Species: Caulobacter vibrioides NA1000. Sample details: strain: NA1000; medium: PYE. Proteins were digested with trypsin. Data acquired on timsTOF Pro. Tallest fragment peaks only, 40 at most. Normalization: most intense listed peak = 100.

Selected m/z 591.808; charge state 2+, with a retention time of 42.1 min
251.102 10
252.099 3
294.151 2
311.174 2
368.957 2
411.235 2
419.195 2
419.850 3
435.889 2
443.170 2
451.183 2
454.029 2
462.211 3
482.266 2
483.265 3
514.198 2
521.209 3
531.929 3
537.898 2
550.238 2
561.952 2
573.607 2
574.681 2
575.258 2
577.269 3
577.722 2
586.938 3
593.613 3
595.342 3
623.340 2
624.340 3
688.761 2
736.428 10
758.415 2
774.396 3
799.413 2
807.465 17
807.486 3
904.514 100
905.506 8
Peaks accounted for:
623.340	y5
736.428	y6 +L
807.465	y7 +A
904.514	y8 +P
251.102	a2
595.342	PALEAL internal
Ranked matches:
#1 DYPALEALYK	90%
Calculated monoisotopic mass: 1181.5968 Da | Share of listed intensity explained: 64% | Bonds covered: 4 of 9 | Protein's organism: Caulobacter vibrioides | Neutral mass: 1181.601 Da | Order not shown by the fragments: D1-Y2, E6-K10